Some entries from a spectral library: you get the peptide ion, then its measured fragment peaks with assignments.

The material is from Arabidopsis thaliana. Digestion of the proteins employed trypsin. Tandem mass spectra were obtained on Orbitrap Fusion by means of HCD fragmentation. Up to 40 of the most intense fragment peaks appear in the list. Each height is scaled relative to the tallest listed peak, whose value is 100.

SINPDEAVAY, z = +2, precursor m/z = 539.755
86.10	3	imm. L/I
87.06	3	imm. N
123.04	3	?
136.08	38	imm. Y
165.05	37	?
171.11	4	internal AV
173.13	36	a2
182.08	100	y1
201.12	11	b2
207.11	7	?
212.10	3	internal NP
213.09	7	internal PD
253.12	42	y2
315.17	6	b3
316.11	4	internal DEA
327.13	3	internal NPD
342.13	20	internal PDE
395.16	4	?
413.17	31	internal PDEA
456.17	9	internal NPDE
482.19	3	?
484.24	7	?
510.18	6	?
512.24	12	internal PDEAV
527.21	15	?
581.26	3	?
583.27	4	internal PDEAVA
595.27	4	?
596.23	4	?
598.28	4	?
609.25	4	?
626.28	9	?
638.28	4	b6-H2O
656.29	5	b6
692.29	3	?
695.30	5	?
709.31	10	b7-H2O
710.30	6	b7-NH3
727.32	12	b7
826.39	3	b8
Chance of being right: 0.99

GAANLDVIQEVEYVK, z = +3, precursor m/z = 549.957
101.07	56	a2
129.07	27	b2
129.10	23	y1-H2O
136.08	26	imm. Y
147.11	36	y1
155.08	24	?
181.62	34	?
186.09	47	internal AN
228.13	25	internal NL
229.12	42	internal LD
246.18	27	y2
258.11	27	internal QE
293.11	17	?
299.17	18	internal ANL
340.15	24	internal EVE-H2O
343.16	21	internal NLD
358.16	23	internal EVE
360.16	20	?
392.18	23	internal VEY
409.25	54	y3
414.20	22	internal ANLD
427.23	23	b5
432.21	19	?
438.72	22	y7-H2O++
439.23	31	?
469.20	26	?
525.23	27	b6-NH3
538.29	59	y4
542.26	27	b6
624.30	48	b7-NH3
637.36	58	y5
641.32	68	b7
766.40	92	y6
862.40	26	?
876.45	17	?
877.43	93	y7-NH3
894.46	100	y7
1007.54	29	y8
1008.55	19	?
1222.64	18	?
Chance of being right: 0.99

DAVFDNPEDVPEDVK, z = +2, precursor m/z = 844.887
110.07	32	?
120.08	14	imm. F
159.08	11	a2
181.63	7	?
187.07	30	b2
207.09	5	?
227.10	5	internal PE
235.08	8	?
246.18	13	y2
252.11	24	?
263.10	5	internal FD
286.14	29	b3
342.13	25	internal PED
361.21	7	y3
362.17	6	internal VFD
377.14	8	internal FDN
413.20	11	?
423.17	7	?
441.20	21	internal PEDV
508.26	5	?
514.25	13	y9++
587.30	100	y5
686.37	16	y6
688.40	6	?
782.32	8	?
801.40	13	y7
803.42	8	?
827.38	5	?
835.90	6	?
836.39	16	?
918.45	6	?
1027.49	64	y9
1066.52	9	?
1141.53	13	y10
1152.54	17	?
1153.55	27	?
1256.56	19	y11
1403.63	10	y12
1437.70	23	?
1551.73	15	?
Chance of being right: 0.99